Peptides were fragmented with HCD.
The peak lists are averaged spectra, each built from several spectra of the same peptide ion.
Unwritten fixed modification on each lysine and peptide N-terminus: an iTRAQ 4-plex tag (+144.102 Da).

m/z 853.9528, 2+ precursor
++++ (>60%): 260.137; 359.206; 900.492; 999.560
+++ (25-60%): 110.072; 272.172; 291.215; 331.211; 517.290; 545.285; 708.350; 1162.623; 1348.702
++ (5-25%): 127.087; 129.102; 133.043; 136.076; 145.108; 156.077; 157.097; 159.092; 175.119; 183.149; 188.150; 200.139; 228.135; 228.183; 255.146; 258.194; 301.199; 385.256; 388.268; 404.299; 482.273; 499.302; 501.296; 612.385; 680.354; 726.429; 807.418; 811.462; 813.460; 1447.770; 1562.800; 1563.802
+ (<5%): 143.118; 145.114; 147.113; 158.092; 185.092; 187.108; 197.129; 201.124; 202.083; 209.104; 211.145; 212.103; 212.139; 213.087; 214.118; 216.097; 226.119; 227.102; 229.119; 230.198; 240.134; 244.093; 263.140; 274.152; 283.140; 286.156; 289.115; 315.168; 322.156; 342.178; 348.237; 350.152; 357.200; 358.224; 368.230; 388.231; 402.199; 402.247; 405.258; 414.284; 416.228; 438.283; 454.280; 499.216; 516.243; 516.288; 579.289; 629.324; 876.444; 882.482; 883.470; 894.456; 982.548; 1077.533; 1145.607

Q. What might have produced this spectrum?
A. DVWYVSSNLNIPR, 0.99

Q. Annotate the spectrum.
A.
136.08 imm. Y
145.11 intact tag
158.09 y1-NH3
159.09 imm. W
175.12 y1
183.15 int(IP-CO)
187.11 int(VS)
200.14 int(NL-CO)
202.08 int(SN)
211.15 int(IP)
228.14 int(NL)
255.15 y2-NH3
260.14 b1
263.14 int(YV)
272.17 y2
286.16 int(VW)
289.12 int(SSN)
315.17 int(SNL)
322.16 int(WY-CO)
331.21 a2
342.18 int(NLN)
350.15 int(WY)
359.21 b2
368.23 y3-NH3
385.26 y3
402.20 int(SSNL)
482.27 y4-NH3
499.30 y4
517.29 a3
545.29 b3
612.39 y5
680.35 a4
708.35 b4
726.43 y6
807.42 b5
813.46 y7
876.44 b6-H2O
882.48 y8-H2O
883.47 y8-NH3
894.46 b6
900.49 y8
999.56 y9
1145.61 y10-NH3
1162.62 y10
1348.70 y11
1447.77 y12

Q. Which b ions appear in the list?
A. b1, b2, b3, b4, b5 and b6.